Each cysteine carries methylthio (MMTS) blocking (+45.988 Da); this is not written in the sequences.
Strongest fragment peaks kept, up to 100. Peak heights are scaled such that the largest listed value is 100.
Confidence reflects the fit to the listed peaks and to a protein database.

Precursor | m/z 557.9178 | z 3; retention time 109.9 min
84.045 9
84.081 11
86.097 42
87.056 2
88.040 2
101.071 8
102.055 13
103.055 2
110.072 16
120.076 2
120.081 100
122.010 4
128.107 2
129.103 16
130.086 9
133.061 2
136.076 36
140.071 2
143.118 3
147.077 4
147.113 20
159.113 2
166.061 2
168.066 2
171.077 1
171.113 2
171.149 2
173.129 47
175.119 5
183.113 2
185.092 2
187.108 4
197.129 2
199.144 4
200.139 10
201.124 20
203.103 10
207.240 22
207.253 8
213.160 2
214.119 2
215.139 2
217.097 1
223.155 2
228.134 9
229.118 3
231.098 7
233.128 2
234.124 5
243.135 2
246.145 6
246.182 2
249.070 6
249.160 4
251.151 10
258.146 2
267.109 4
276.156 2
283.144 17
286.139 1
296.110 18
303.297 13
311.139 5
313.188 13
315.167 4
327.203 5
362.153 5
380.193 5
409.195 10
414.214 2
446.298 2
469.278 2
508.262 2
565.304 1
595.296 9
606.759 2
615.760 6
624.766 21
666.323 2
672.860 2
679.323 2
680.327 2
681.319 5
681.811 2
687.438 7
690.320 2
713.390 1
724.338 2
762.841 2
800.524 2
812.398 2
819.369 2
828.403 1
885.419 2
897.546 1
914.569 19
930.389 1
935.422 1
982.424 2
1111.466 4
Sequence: FYIHEEEESVLCK, probability 99%
Modified residues: only the fixed ones | Molecular formula: C74H110N16O24S2 | Precursor mass error: -0.3 ppm | From protein: Protein TASOR (Tasor, Q69ZR9) | Residues: 1189-1201 | Species: Mus musculus | Order not shown by the fragments: none
Marked peaks: Imm-E-H2O (84.045), Imm-K-NH3 (84.081), Imm-L/I (86.097), Imm-E (102.055), Imm-H (110.072), Imm-F (120.081), y1-H2O (129.103), y1-NH3 (130.086), Imm-Y (136.076), y1 (147.113), int SV-CO (159.113), int SV (187.108), int VL (213.160), int IH-CO (223.155), int IH (251.151), int HE (267.109), a2 (283.144), y2 (296.110), b2 (311.139), int IHE (380.193), y3 (409.195), int YIH (414.214), y4 (508.262), y5 (595.296), y10-H2O^2 (615.760), y10^2 (624.766), b5 (690.320), y6 (724.338), y12^2 (762.841), b6 (819.369), y8 (982.424), y9 (1111.466)

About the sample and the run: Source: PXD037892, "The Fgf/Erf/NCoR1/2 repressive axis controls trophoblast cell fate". Species sampled: Mus musculus. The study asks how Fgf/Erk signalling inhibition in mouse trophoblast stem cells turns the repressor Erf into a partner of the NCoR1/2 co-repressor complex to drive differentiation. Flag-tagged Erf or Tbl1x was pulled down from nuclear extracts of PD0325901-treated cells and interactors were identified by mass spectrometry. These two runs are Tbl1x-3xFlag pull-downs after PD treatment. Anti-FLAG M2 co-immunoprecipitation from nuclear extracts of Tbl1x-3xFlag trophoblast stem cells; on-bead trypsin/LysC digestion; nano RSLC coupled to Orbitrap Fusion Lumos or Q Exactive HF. The sample: strain: TSGFP trophoblast stem cell line; material: trophoblast stem cells; genotype: Tbl1x-3xFlag overexpression; treatment: PD0325901; dose: 3 µM; extract: anti-FLAG co-immunoprecipitation of nuclear extract, on-bead digest; method: Q Exactive HF. Proteins were digested with trypsin. Peptide fragmentation: HCD.